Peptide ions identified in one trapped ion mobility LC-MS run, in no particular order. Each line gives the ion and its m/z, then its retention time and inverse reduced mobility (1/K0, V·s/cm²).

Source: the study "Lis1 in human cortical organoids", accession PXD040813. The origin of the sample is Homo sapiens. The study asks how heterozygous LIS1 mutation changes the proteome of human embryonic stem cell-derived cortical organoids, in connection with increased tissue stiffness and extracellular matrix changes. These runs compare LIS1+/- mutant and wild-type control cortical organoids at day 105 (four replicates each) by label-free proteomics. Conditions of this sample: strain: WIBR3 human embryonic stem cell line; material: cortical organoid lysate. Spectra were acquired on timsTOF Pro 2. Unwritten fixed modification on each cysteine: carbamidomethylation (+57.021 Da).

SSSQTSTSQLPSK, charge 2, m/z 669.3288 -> 1/K0 0.902, RT 9.7 min
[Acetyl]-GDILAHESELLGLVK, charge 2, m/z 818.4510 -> 1/K0 1.076, RT 87.7 min
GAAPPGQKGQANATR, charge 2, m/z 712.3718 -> 1/K0 0.929, RT 3.9 min
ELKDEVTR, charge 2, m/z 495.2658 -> 1/K0 0.790, RT 8.9 min
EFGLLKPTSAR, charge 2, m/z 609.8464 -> 1/K0 0.925, RT 33.4 min
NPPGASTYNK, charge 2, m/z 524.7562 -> 1/K0 0.801, RT 6.9 min
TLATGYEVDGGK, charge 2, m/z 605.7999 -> 1/K0 0.897, RT 24.4 min
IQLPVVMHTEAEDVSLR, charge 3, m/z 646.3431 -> 1/K0 0.820, RT 59.1 min
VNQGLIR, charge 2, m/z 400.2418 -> 1/K0 0.712, RT 13.6 min
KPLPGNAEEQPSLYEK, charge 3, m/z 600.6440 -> 1/K0 0.851, RT 27.8 min
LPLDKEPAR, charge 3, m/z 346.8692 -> 1/K0 0.679, RT 14.5 min
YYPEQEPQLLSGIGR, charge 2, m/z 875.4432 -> 1/K0 1.041, RT 56.5 min
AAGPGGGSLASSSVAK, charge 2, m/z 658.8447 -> 1/K0 0.906, RT 17.7 min
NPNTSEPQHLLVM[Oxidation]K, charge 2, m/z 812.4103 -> 1/K0 1.034, RT 24.6 min
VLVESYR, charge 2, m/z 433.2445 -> 1/K0 0.773, RT 20.8 min
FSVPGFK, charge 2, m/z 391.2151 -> 1/K0 0.694, RT 45.2 min
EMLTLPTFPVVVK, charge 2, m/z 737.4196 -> 1/K0 0.962, RT 79.1 min
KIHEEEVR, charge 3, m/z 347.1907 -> 1/K0 0.683, RT 3.2 min
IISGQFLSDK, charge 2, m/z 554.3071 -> 1/K0 0.852, RT 38.6 min
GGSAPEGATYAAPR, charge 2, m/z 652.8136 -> 1/K0 0.900, RT 16.8 min
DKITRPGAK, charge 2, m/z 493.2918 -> 1/K0 0.773, RT 2.1 min
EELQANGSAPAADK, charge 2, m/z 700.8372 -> 1/K0 0.941, RT 14.2 min
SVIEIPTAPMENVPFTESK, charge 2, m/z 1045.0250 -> 1/K0 1.157, RT 71.1 min
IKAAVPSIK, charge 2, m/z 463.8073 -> 1/K0 0.802, RT 21.5 min
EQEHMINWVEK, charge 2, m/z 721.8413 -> 1/K0 0.937, RT 34.4 min